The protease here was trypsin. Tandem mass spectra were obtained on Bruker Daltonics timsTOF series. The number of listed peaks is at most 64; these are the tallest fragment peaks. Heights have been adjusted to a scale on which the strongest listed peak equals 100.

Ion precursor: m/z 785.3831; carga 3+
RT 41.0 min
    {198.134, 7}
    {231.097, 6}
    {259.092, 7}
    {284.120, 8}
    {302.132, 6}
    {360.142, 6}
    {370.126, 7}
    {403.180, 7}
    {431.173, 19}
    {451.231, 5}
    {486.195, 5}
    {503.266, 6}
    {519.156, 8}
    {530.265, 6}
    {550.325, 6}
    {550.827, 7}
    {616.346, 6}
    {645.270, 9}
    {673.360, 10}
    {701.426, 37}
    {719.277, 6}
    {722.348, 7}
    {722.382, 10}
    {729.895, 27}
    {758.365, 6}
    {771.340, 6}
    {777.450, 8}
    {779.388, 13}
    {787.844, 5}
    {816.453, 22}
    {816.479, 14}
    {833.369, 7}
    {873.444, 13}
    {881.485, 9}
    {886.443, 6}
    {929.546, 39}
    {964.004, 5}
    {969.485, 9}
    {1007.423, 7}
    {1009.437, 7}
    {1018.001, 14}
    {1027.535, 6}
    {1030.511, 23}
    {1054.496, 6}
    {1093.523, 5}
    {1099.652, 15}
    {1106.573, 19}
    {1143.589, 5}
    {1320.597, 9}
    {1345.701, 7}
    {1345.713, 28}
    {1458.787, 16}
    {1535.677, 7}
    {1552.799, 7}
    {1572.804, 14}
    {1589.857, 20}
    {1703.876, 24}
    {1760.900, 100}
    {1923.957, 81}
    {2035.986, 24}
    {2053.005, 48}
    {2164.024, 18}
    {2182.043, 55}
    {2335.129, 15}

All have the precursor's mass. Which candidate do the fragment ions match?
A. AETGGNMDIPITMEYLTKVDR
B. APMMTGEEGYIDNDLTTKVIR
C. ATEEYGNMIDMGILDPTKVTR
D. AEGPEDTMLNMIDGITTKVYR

Answer: C (ATEEYGNMIDMGILDPTKVTR).

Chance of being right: 99%
Assignments: 1760.900 y16 | 1923.957 y17 | 2182.043 y19 | 2053.005 y18 | 929.546 y8 | 701.426 y6 | 1345.713 y12 | 729.895 y13++ | 1703.876 y15 | 2035.986 y18-NH3 | 816.453 y7 | 1589.857 y14 | 431.173 b4 | 2164.024 y19-H2O | 1458.787 y13 | 1099.652 y10 | 1572.804 y14-NH3 | 1018.001 y18-H2O++ | 779.388 precursor-H2O+++ | 673.360 y12++ | 284.120 b3-H2O | 259.092 internal-EE | 1009.437 b9 | 403.180 a4 | 550.827 y10++ M+1 | 550.325 y10++ | 302.132 b3 | 231.097 internal-TE